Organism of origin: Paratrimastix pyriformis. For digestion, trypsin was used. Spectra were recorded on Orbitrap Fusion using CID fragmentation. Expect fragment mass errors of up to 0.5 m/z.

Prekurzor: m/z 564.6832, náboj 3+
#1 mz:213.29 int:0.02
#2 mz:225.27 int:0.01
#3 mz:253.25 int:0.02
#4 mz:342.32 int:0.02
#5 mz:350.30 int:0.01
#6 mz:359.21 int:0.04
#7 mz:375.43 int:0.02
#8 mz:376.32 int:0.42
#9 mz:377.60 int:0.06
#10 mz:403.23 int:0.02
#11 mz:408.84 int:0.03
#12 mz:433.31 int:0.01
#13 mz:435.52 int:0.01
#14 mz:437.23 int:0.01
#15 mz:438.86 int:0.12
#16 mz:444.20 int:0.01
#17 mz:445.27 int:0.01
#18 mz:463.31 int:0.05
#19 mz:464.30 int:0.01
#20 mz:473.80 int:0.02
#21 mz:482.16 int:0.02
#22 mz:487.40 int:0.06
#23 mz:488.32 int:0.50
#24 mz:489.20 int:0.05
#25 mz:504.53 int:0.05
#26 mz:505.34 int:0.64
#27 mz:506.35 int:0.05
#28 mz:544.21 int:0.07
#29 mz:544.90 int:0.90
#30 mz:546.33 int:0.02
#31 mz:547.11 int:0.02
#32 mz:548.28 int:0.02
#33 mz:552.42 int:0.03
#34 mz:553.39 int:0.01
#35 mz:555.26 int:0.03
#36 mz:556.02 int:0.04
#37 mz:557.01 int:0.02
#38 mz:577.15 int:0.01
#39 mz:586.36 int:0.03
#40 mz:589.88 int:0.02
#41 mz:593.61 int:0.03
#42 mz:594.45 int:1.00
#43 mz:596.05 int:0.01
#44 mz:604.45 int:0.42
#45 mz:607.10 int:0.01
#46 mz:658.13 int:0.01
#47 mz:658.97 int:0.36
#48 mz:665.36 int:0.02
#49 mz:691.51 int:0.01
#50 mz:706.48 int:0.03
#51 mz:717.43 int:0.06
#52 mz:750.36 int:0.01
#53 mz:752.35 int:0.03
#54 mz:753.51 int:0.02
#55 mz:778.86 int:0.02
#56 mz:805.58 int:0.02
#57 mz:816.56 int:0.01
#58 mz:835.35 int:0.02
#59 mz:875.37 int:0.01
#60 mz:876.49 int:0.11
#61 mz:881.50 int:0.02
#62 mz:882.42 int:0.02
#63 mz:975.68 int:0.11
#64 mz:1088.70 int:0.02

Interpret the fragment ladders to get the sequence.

The precursor at m/z 564.6832, charge 3+, has a neutral mass of 1691.028 Da.

The y ions, taken from the C-terminus, build up from water plus a proton (19.018):
y1 376.32: +357.30 = K(+229.16)
y2 505.34: +129.02 = E
y3 604.45: +99.11 = V
y4 717.43: +112.98 = L/I
y5 816.56: +99.13 = V
End of the y ladder to MH+: 875.48 = a gap of unknown composition

b ladder as read from the N-terminus, with a proton (1.007) as the base:
b 706.48: +705.47 = a gap of unknown composition
b 805.58: +99.10 = V
b 876.49: +70.91 = A
b 975.68: +99.19 = V
b 1088.70: +113.02 = L/I
What remains between the final b ion and the whole peptide (MH+, less water)? 585.32 = a gap of unknown composition

Sequence with mass gaps: <gap 705.47>VAVLVEK(+229.16). L = Leu or Ile.

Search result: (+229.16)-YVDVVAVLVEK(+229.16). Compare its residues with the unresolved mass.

705.47: (+229.16)-YVDV, 705.390 by calculation
The peptide's calculated mass is 1691.028 Da.

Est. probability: 99%
Peaks accounted for:
253.25  y2²⁺
376.32  y1
403.23  b5²⁺
408.84  y5²⁺
438.86  b6²⁺
487.40  y2-H2O
488.32  b7²⁺
505.34  y2
506.35  y2+i
544.90  b8²⁺
594.45  b9²⁺
604.45  y3
658.97  b10²⁺
706.48  b4
717.43  y4
805.58  b5
816.56  y5
876.49  b6
975.68  b7
1088.70  b8